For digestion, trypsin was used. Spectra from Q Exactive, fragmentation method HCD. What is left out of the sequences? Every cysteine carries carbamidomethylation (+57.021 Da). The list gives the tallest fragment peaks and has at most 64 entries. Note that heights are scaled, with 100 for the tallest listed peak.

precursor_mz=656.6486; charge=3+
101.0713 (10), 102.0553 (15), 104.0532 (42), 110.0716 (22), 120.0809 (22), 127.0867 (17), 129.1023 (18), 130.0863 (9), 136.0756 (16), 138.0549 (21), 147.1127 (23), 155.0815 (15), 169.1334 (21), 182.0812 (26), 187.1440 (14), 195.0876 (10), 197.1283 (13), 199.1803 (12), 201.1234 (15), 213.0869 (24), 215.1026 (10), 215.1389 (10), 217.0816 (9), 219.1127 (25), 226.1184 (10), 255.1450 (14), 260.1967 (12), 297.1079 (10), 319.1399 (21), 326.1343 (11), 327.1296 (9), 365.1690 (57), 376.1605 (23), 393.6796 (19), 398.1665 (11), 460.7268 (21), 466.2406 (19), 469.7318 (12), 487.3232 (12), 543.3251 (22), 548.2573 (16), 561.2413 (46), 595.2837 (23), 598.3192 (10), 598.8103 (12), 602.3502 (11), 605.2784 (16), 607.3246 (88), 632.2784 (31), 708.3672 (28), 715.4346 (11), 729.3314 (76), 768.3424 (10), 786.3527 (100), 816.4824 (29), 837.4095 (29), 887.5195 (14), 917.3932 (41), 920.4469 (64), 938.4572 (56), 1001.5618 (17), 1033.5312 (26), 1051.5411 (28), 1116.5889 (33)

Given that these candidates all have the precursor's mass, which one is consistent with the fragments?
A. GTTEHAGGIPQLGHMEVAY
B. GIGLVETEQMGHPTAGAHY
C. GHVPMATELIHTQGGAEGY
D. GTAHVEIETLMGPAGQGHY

Choose D, GTAHVEIETLMGPAGQGHY.

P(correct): 99%
Fragment ions: 786.3527 y8, 729.3314 y7, 920.4469 b9-H2O, 365.1690 y7++, 938.4572 b9, 561.2413 y5, 104.0532 M immonium, 917.3932 y9, 632.2784 y6, 837.4095 b8, 1051.5411 b10, 708.3672 b7, 1033.5312 b10-H2O, 182.0812 y1, 595.2837 b6, 376.1605 y3, 110.0716 H immonium, 319.1399 y2, 460.7268 b9-H2O++, 466.2406 b5, 393.6796 y8++, 127.0867 GP-CO internal, 136.0756 Y immonium, 548.2573 PAGQGH internal, 155.0815 GP internal, 102.0553 E immonium, 187.1440 TL-CO internal, 197.1283 TL-H2O internal, 469.7318 b9++, 195.0876 GH internal, 215.1389 TL internal, 226.1184 GPA internal, 101.0713 Q immonium